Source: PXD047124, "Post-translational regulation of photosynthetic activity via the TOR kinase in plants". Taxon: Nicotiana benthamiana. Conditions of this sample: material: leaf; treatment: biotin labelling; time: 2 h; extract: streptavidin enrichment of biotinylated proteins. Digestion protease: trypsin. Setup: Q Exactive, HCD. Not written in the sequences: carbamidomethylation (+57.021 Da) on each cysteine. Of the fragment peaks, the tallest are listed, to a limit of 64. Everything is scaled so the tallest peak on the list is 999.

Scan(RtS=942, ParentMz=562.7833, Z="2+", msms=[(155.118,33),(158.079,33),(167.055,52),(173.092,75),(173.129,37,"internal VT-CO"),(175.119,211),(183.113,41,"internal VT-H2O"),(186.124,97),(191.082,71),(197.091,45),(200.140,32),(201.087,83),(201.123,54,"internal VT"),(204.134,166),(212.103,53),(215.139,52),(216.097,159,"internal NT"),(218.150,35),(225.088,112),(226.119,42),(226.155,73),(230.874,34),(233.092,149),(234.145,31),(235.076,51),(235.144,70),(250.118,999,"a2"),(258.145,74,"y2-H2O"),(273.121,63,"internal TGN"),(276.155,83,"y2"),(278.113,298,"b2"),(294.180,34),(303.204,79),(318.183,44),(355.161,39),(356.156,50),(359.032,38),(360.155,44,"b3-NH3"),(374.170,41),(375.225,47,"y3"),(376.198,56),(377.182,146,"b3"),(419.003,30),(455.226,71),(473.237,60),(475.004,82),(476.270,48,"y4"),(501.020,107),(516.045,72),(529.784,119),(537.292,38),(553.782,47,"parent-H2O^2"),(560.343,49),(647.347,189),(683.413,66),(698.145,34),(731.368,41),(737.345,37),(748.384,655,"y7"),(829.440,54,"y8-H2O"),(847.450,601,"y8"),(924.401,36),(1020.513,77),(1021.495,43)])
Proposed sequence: NYVTGNTVEK (prob. 99%)
Mods: none
Precursor mass error: +1.0 ppm
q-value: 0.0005
Precursor neutral mass: 1123.552 Da
Order taken from the database: N1-Y2, T4-N6, E9-K10